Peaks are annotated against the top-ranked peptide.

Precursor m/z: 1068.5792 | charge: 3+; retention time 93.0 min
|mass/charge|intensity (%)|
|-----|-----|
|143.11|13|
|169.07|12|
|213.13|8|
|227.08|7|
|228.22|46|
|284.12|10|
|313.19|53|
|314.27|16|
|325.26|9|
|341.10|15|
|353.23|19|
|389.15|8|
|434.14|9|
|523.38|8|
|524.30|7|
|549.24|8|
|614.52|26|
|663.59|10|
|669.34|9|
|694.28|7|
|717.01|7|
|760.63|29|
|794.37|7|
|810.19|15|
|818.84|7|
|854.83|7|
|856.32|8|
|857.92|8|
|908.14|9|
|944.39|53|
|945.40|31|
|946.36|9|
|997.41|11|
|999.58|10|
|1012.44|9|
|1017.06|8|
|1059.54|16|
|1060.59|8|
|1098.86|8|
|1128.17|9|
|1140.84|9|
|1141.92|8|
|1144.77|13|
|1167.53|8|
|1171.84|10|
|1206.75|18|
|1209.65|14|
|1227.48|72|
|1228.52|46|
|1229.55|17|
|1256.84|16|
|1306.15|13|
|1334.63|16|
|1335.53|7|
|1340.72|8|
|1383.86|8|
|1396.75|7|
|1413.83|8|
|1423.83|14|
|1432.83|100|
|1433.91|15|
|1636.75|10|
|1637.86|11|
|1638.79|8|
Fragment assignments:
a2+	143.11
b3+	228.22
a4+	313.19
b4+	341.10
y7++	389.15
y4+	434.14
y5+	549.24
y12++	614.52
y9+	944.39
y9+ M+1	945.40
y19-H2O++	997.41
y10+	1059.54
y10+ M+1	1060.59
y23++	1206.75
y12-H2O+	1209.65
y12+	1227.48
y12+ M+1	1228.52
y25++	1306.15
y26++	1334.63
y27++	1383.86
y14-NH3+	1396.75
y14+	1413.83
Top candidate: LGGIPVGVVAVETRTVELSVPADPANLDSEAK (confidence 90%)
Mods: none
Calculated monoisotopic mass: 3202.7085 Da
Precursor mass error: +2.3 ppm
Share of listed intensity explained: 49%
Residues whose order the peaks leave open: L1-G3, A10-L18, S19-V20, P21-A22, P24-A25, N26-L27, S29-K32

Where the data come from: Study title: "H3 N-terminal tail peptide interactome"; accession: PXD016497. Organism of origin: Xenopus laevis. Protease: trypsin. Mass spectrometer Orbitrap Fusion, fragmentation HCD. MS2 resolution: low (0.5 m/z tolerance).